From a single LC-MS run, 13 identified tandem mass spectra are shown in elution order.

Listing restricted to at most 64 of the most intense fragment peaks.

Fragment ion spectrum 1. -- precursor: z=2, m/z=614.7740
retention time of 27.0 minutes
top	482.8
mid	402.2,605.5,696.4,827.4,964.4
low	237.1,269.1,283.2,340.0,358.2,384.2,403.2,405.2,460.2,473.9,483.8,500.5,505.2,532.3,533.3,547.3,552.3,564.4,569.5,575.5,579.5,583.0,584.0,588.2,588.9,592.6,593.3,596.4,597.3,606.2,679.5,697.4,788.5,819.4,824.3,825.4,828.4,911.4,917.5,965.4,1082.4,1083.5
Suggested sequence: TYHMSGFSGNK 0.99
Molecular formula: C53H77N15O17S
Monoisotopic mass: 1227.5343 Da
Precursor mass error: -0.7 ppm
Matched intensity: 77%
Backbone bonds with an ion: 7 of 10
Protein match: Arabinogalactan oligomer / maltooligosaccharide transport system substrate-binding protein (SAMN02745229_03142, A0A1M6BE07)
Precursor neutral mass: 1227.533 Da
Residues whose order the peaks leave open: S5-F7, G9-N10
Ion assignments: 384.2: b3-18; 402.2: b3; 403.2: b3 M+1; 405.2: y4; 473.9: y9-18(2+); 482.8: y9(2+); 533.3: b4; 564.4: y10(2+); 605.5: precursor-18(2+); 696.4: y7; 697.4: y7 M+1; 824.3: b7; 825.4: b7 M+1; 827.4: y8; 828.4: y8 M+1; 911.4: b8; 964.4: y9; 965.4: y9 M+1; 1082.4: b10

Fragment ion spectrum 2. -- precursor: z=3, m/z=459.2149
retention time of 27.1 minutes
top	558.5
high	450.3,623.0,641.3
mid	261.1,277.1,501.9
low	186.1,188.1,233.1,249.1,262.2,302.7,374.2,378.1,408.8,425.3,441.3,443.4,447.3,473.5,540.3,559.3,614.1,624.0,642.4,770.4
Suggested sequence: MELGEPDESGRR 0.99
Molecular formula: C54H90N18O22S
Monoisotopic mass: 1374.6198 Da
Precursor mass error: +2.2 ppm
Matched intensity: 59%
Backbone bonds with an ion: 5 of 11
Protein match: Glutamate synthase (NADPH/NADH) small chain (SAMN02745229_00054, A0A1M5PPK3)
Precursor neutral mass: 1374.623 Da
Residues whose order the peaks leave open: G4-E5, P6-D7, E8-R12
Ion assignments: 233.1: a2; 261.1: b2; 302.7: y5(2+); 374.2: b3; 408.8: y7(2+); 501.9: y9(2+); 558.5: y10(2+); 623.0: y11(2+)

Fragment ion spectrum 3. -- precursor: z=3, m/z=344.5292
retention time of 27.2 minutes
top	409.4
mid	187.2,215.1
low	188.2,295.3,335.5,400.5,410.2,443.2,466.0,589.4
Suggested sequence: TLLDAAGKDK 0.90
Molecular formula: C44H78N12O16
Monoisotopic mass: 1030.5659 Da
Precursor mass error: -0.1 ppm
Matched intensity: 96%
Backbone bonds with an ion: 3 of 9
Protein match: Xaa-Pro aminopeptidase (SAMN02745229_03737, A0A1M6EIM7)
Precursor neutral mass: 1030.566 Da
Residues whose order the peaks leave open: L3-D4, A5-K10
Ion assignments: 187.2: a2; 215.1: b2; 295.3: y6(2+); 400.5: y8-18(2+); 409.4: y8(2+); 443.2: b4; 466.0: y9(2+); 589.4: y6

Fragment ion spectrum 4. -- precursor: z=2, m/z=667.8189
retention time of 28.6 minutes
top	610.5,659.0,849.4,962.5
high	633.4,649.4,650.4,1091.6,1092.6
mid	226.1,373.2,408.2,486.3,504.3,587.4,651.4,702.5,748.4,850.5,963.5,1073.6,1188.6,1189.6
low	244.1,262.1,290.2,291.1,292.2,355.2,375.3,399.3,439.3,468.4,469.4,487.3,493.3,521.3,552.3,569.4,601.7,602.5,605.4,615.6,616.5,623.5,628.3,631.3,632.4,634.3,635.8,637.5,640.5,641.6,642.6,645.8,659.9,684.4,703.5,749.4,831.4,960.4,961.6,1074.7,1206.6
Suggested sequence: DKELTDEEIDK 0.99
Molecular formula: C55H91N13O25
Monoisotopic mass: 1333.6249 Da
Precursor mass error: -1.2 ppm
Matched intensity: 70%
Backbone bonds with an ion: 10 of 10
Protein match: Chaperone protein DnaK (dnaK, A0A1M5Z975)
Precursor neutral mass: 1333.623 Da
Residues whose order the peaks leave open: none
Ion assignments: 226.1: b2-18; 262.1: y2; 355.2: b3-18; 373.2: b3; 375.3: y3; 468.4: b4-18; 486.3: b4; 504.3: y4; 569.4: b5-18; 587.4: b5; 610.5: y10(2+); 633.4: y5; 634.3: y5 M+1; 659.0: precursor-18(2+); 684.4: b6-18; 702.5: b6; 703.5: b6 M+1; 748.4: y6; 749.4: y6 M+1; 849.4: y7; 850.5: y7 M+1; 960.4: b8; 962.5: y8; 963.5: y8 M+1; 1073.6: b9; 1074.7: b9 M+1; 1091.6: y9; 1092.6: y9 M+1; 1188.6: b10; 1189.6: b10 M+1

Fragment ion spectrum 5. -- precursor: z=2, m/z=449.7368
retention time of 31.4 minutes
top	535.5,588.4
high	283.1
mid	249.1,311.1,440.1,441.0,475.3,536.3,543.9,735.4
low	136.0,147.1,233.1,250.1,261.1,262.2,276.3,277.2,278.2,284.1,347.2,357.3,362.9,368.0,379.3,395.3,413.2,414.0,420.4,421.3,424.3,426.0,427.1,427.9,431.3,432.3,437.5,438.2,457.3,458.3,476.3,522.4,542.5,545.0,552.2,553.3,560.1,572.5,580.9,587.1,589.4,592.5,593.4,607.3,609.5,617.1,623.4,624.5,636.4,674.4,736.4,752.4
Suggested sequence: YFIQAEK 0.98
Molecular formula: C43H63N9O12
Monoisotopic mass: 897.4596 Da
Precursor mass error: -0.6 ppm
Matched intensity: 50%
Backbone bonds with an ion: 5 of 6
Protein match: Xaa-Pro aminopeptidase (SAMN02745229_03737, A0A1M6EIM7)
Precursor neutral mass: 897.459 Da
Residues whose order the peaks leave open: A5-E6
Ion assignments: 283.1: a2; 311.1: b2; 347.2: y3; 424.3: b3; 441.0: precursor-18(2+); 475.3: y4; 476.3: y4 M+1; 588.4: y5; 589.4: y5 M+1; 735.4: y6; 736.4: y6 M+1; 752.4: b6

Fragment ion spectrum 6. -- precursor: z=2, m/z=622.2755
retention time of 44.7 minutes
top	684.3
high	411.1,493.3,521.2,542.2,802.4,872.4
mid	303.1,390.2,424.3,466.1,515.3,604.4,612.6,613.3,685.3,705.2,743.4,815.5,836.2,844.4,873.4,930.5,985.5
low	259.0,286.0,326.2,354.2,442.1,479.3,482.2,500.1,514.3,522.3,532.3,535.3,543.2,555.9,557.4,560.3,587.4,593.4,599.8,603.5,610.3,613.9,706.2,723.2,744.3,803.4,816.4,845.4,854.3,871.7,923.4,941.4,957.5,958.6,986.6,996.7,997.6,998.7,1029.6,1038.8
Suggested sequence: EEIGMYMSGAR 0.99
Molecular formula: C51H82N14O18S2
Monoisotopic mass: 1242.5373 Da
Precursor mass error: -0.7 ppm
Matched intensity: 59%
Backbone bonds with an ion: 7 of 10
Protein match: Simple sugar transport system ATP-binding protein (SAMN02745229_00492, A0A1M5T559)
Precursor neutral mass: 1242.536 Da
Residues whose order the peaks leave open: G9-R11
Ion assignments: 259.0: b2; 303.1: y3; 354.2: b3-18; 390.2: y4; 411.1: b4-18; 493.3: y9(2+); 521.2: y5; 522.3: y5 M+1; 542.2: b5-18; 543.2: b5-18 M+1; 560.3: b5; 613.3: precursor-18(2+); 684.3: y6; 685.3: y6 M+1; 705.2: b6-18; 706.2: b6-18 M+1; 723.2: b6; 815.5: y7; 816.4: y7 M+1; 872.4: y8; 873.4: y8 M+1; 923.4: b8-18; 941.4: b8; 985.5: y9; 986.6: y9 M+1

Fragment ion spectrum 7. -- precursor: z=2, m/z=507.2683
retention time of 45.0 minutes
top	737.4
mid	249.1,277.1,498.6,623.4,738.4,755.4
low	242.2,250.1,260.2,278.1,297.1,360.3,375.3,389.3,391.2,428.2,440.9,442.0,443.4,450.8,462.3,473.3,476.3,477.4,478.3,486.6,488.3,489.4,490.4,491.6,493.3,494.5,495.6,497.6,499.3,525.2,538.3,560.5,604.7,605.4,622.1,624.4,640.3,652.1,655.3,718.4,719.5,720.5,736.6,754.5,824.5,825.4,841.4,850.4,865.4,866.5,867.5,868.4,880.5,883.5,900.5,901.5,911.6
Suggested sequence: LYNFSEIK 0.99
Molecular formula: C48H72N10O14
Monoisotopic mass: 1012.5229 Da
Precursor mass error: -0.9 ppm
Matched intensity: 71%
Backbone bonds with an ion: 6 of 7
Protein match: GH3 auxin-responsive promoter (SAMN02745229_00128, A0A1M5PXN7)
Precursor neutral mass: 1012.522 Da
Residues whose order the peaks leave open: S5-E6
Ion assignments: 249.1: a2; 260.2: y2; 277.1: b2; 391.2: b3; 450.8: y7(2+); 476.3: y4; 477.4: y4 M+1; 498.6: precursor-18(2+); 538.3: b4; 605.4: y5-18; 623.4: y5; 624.4: y5 M+1; 720.5: y6-17; 737.4: y6; 738.4: y6 M+1; 867.5: b7; 900.5: y7; 901.5: y7 M+1

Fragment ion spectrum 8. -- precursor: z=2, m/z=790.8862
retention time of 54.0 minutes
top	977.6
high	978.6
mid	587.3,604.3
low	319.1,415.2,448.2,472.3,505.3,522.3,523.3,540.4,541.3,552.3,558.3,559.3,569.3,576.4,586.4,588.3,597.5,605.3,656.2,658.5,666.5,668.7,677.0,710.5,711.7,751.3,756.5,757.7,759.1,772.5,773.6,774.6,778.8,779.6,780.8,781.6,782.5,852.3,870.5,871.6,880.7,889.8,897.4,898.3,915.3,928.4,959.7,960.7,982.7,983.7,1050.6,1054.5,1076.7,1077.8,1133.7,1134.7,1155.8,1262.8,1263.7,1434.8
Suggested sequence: M(ox)GNEGVPTLNEYLK 0.99
Molecular formula: C68H109N17O24S
Monoisotopic mass: 1579.7552 Da
Precursor mass error: +1.7 ppm
Matched intensity: 64%
Backbone bonds with an ion: 6 of 13
Protein match: Xaa-Pro aminopeptidase (SAMN02745229_03737, A0A1M6EIM7)
Precursor neutral mass: 1579.758 Da
Residues whose order the peaks leave open: M1-N3, P7-T8, N10-K14
Ion assignments: 448.2: b4; 558.3: y10-18(2+); 576.4: a6; 586.4: b6-18; 587.3: b6-17; 588.3: b6-17 M+1; 604.3: b6; 605.3: b6 M+1; 666.5: y5; 779.6: y6; 977.6: y8; 978.6: y8 M+1; 1076.7: y9; 1077.8: y9 M+1; 1133.7: y10; 1134.7: y10 M+1; 1262.8: y11; 1263.7: y11 M+1

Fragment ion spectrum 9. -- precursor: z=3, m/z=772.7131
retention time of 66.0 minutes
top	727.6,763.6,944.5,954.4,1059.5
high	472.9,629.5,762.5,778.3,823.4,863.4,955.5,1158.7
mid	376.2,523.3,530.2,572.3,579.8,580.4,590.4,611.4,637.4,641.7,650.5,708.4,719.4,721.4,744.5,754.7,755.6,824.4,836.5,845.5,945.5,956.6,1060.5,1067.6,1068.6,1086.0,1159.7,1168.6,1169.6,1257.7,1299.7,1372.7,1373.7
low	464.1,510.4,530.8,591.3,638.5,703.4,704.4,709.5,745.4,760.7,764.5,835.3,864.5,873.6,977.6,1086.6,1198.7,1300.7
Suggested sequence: ELGEYGITPVVVDPQADADEAK 0.90
Molecular formula: C101H158N24O38
Monoisotopic mass: 2315.1169 Da
Precursor mass error: +0.3 ppm
Matched intensity: 45%
Backbone bonds with an ion: 5 of 21
Protein match: UDP-N-acetyl-D-galactosamine dehydrogenase (SAMN02745229_01345, A0A1M5XVC5)
Precursor neutral mass: 2315.117 Da
Residues whose order the peaks leave open: E1-I7, P9-D13, P14-Q15, D17-K22
Ion assignments: 472.9: y9(2+); 579.8: y11(2+) or b11(2+); 629.5: y12(2+) or b12(2+); 719.4: y7; 727.6: y14(2+); 744.5: b7-18; 762.5: b7; 778.3: y15(2+); 835.3: b16(2+); 845.5: b8-18; 863.4: b8; 864.5: b8 M+1; 944.5: y9; 945.5: y9 M+1; 1059.5: y10 or b10; 1158.7: b11 or y11; 1257.7: y12 or b12; 1372.7: b13; 1373.7: b13 M+1

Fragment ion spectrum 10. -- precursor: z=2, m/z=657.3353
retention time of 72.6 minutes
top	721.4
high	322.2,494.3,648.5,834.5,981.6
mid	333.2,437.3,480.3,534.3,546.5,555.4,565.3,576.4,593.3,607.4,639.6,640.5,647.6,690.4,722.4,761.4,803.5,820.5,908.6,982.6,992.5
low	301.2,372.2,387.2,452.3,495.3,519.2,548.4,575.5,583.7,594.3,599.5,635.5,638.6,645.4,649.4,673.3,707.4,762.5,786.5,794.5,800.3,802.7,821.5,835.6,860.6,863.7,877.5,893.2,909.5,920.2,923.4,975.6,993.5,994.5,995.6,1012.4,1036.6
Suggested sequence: FGQFINLGDFR 0.99
Molecular formula: C62H88N16O16
Monoisotopic mass: 1312.6564 Da
Precursor mass error: -0.3 ppm
Matched intensity: 72%
Backbone bonds with an ion: 8 of 10
Protein match: Ribonuclease J (rnj, A0A1M5Z8Q9)
Precursor neutral mass: 1312.656 Da
Residues whose order the peaks leave open: F1-G2, F10-R11
Ion assignments: 322.2: y2; 333.2: b3; 437.3: y3; 452.3: a4; 480.3: b4; 494.3: y4; 495.3: y4 M+1; 546.5: y9-18(2+); 555.4: y9(2+); 565.3: a5; 576.4: b5-17; 593.3: b5; 594.3: b5 M+1; 607.4: y5; 648.5: precursor-18(2+); 690.4: b6-17; 707.4: b6; 721.4: y6; 722.4: y6 M+1; 803.5: b7-17; 820.5: b7; 821.5: b7 M+1; 834.5: y7; 835.6: y7 M+1; 860.6: b8-17; 877.5: b8; 981.6: y8; 982.6: y8 M+1; 992.5: b9; 993.5: b9 M+1

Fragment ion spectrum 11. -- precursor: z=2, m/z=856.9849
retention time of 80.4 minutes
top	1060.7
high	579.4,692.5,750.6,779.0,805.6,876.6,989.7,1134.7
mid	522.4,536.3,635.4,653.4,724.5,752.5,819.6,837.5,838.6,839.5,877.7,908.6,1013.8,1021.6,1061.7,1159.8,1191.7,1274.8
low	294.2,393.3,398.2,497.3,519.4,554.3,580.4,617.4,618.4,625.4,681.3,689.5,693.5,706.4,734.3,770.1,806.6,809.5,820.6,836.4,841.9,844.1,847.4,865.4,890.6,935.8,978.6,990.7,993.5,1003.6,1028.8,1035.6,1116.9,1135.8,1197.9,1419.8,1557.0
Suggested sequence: GVGPQDVALAIIGEVFK 0.99
Molecular formula: C79H129N19O23
Monoisotopic mass: 1711.9509 Da
Precursor mass error: +2.6 ppm
Matched intensity: 85%
Backbone bonds with an ion: 13 of 16
Protein match: Aconitate hydratase (SAMN02745229_03088, A0A1M6B4F6)
Precursor neutral mass: 1711.955 Da
Residues whose order the peaks leave open: G1-V2, P4-Q5, F16-K17
Ion assignments: 294.2: y2; 393.3: y3; 522.4: y4; 536.3: b6-18; 554.3: b6; 579.4: y5; 625.4: a7; 635.4: b7-18; 653.4: b7; 692.5: y6; 693.5: y6 M+1; 706.4: b8-18; 724.5: b8; 750.6: y14(2+); 770.1: y15-18(2+); 779.0: y15(2+); 805.6: y7; 806.6: y7 M+1; 809.5: a9; 819.6: b9-18 or y16-18(2+); 837.5: b9; 838.6: b9 M+1; 876.6: y8; 877.7: y8 M+1; 890.6: b10-18; 908.6: b10; 989.7: y9; 990.7: y9 M+1; 1003.6: b11-18; 1021.6: b11; 1060.7: y10; 1061.7: y10 M+1; 1116.9: b12-18; 1134.7: b12; 1135.8: b12 M+1; 1159.8: y11; 1191.7: b13; 1274.8: y12; 1419.8: b15; 1557.0: y15

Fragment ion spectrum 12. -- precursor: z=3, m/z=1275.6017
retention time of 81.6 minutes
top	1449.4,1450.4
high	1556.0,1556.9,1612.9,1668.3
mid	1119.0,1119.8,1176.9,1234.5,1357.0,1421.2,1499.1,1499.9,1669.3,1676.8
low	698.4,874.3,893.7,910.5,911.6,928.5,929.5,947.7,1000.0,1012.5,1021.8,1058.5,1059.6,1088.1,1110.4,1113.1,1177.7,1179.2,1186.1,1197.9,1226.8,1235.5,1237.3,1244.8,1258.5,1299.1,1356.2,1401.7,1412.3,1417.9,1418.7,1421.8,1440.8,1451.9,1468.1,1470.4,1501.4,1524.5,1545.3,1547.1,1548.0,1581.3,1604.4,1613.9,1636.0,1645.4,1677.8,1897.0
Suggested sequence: DGTTVQLNVGEDEDDPVFFFSDLLIHLAAEQM(ox)DK 0.90
Molecular formula: C168H254N40O60S
Monoisotopic mass: 3823.7775 Da
Precursor mass error: +1.5 ppm
Matched intensity: 34%
Backbone bonds with an ion: 8 of 33
Protein match: M18 family aminopeptidase (SAMN02745229_02352, A0A1M5ZKM1)
Precursor neutral mass: 3823.783 Da
Residues whose order the peaks leave open: D1-L7, G10-E11, D12-E13, P16-I25, H26-K34
Ion assignments: 698.4: b7-17; 910.5: b9-18; 911.6: b9-18 M+1; 928.5: b9; 929.5: b9 M+1; 1058.5: y9; 1059.6: y9 M+1; 1119.0: y19(2+); 1176.9: y20(2+); 1234.5: y21(2+); 1356.2: y23(2+); 1449.4: y25(2+); 1499.1: y26(2+); 1556.0: y27(2+)

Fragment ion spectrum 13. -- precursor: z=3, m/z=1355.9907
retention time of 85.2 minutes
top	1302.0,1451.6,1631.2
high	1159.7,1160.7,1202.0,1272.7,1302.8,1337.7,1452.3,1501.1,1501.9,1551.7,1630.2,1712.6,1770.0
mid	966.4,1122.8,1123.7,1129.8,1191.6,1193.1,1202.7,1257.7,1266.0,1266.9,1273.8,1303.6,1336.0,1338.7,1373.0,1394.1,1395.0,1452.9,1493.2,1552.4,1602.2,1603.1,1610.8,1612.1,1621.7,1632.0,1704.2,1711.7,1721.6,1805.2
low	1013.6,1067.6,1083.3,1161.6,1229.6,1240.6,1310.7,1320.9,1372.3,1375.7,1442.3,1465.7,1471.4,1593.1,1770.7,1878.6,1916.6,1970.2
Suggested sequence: FYFADYGTTVDLAAEGTEVTDVTEVVLPFSHNESTLK 0.90
Molecular formula: C184H273N41O63
Monoisotopic mass: 4064.9419 Da
Precursor mass error: +2.1 ppm
Matched intensity: 42%
Backbone bonds with an ion: 14 of 36
Protein match: DUF3048 domain-containing protein (SAMN02745229_01244, A0A1M5X2G3)
Precursor neutral mass: 4064.950 Da
Residues whose order the peaks leave open: F1-Y2, A4-Y6, L12-A13, A14-E15, E18-V26, P28-K37
Ion assignments: 1067.6: b20-18(2+); 1122.8: y20(2+); 1159.7: y10; 1160.7: y10 M+1; 1202.0: y22(2+); 1272.7: y11; 1273.8: y11 M+1; 1302.0: y24(2+); 1375.7: b12-18; 1394.1: y26(2+); 1451.6: y27(2+); 1452.9: y13-18; 1501.1: y28(2+); 1551.7: y29(2+); 1602.2: y30(2+); 1630.2: y31(2+); 1721.6: b16; 1805.2: y34(2+); 1878.6: y35(2+)

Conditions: Synthetic consortia of gut-derived bacteria were grown as single cultures, pairwise cultures and four-member communities in YCFA medium with wheat straw fiber or fructose as the carbon source. Proteomes of cell pellets and supernatants were profiled to test how community partners, versus carbon source, shape each species' protein abundance and functional overlap. Experimental condition: medium: YCFA medium. Proteolytic enzyme: trypsin. The technique used to fragment the peptides was CID. Low-resolution MS/MS; allow 0.5 m/z on fragment masses.